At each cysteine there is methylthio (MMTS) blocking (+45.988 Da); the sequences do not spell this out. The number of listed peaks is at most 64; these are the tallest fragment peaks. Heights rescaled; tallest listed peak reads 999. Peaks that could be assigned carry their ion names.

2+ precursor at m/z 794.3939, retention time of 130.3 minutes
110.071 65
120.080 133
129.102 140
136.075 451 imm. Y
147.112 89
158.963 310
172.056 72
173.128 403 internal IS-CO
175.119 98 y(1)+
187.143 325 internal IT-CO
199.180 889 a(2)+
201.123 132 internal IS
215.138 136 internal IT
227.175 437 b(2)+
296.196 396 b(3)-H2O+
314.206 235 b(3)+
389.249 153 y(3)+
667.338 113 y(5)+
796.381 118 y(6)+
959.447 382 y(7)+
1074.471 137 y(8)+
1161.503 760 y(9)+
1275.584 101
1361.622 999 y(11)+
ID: IISLSDYEYDITR
Probability: 90%
Formula: C71H110N16O25
Calculated monoisotopic mass: 1586.7828 Da
Error: -6.0 ppm
Matched intensity: 87%
Bond coverage: 9 of 12
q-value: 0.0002
Source protein: Proteasome activator BLM10 (BLM10, P43583)
Location: 1513-1525
Observed mass: 1586.773 Da
Order taken from the database: Y9-D10, I11-T12

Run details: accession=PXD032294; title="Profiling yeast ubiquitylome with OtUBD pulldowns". The sample originates from Saccharomyces cerevisiae. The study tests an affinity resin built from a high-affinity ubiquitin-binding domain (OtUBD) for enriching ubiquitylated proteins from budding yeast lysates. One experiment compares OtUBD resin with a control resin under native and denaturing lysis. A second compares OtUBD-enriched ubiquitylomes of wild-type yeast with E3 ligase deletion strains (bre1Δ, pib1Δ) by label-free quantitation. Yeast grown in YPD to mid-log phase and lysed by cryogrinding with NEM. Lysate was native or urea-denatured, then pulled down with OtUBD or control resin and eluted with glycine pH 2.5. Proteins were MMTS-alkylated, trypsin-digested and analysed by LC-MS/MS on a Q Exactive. Experimental condition: material: whole cell lysate, affinity pulldown eluate; medium: YPD; time: mid-exponential phase. The enzyme used for digestion was trypsin. Note that the instrument was Q Exactive.